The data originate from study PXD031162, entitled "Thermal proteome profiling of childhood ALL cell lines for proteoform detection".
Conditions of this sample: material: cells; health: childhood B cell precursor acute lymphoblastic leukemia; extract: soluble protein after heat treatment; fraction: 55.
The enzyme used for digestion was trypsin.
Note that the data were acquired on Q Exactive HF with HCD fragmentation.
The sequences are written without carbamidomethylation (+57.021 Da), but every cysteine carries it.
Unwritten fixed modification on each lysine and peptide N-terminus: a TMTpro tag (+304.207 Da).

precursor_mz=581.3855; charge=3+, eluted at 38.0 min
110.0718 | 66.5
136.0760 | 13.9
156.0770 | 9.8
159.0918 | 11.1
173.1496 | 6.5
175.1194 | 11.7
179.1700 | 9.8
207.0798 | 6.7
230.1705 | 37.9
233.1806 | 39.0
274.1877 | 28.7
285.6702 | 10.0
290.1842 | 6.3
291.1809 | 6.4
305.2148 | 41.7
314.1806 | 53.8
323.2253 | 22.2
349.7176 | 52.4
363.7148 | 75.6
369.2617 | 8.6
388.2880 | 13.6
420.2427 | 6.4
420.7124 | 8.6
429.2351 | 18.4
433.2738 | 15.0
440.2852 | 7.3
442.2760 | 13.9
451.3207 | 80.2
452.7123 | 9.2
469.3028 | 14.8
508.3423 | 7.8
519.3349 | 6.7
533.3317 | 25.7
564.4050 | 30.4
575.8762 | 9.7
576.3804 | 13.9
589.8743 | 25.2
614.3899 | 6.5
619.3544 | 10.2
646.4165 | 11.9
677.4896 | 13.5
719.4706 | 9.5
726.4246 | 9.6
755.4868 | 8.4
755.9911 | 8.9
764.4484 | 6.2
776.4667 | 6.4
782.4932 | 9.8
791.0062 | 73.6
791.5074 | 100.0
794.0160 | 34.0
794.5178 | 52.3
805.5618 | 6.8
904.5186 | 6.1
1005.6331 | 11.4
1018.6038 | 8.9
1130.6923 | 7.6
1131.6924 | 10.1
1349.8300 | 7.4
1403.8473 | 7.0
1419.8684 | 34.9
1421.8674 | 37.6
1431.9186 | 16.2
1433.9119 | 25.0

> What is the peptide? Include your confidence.
KAEQLIK, 0.98

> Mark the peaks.
305.21 [tag ion], 369.26 [b1++], 451.32 [y1+], 469.30 [b3++], 533.33 [b4++], 564.41 [y2+], 589.87 [b5++], 646.42 [b6++], 677.49 [y3+], 1005.63 [y6+]

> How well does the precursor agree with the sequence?
The m/z should be 581.3834 in theory, so the error is +3.6 ppm.

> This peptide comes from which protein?
Amyloid protein-binding protein 2 (APPBP2, Q92624), residues 264 to 270.

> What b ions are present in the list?
b1, b3, b4, b5 and b6.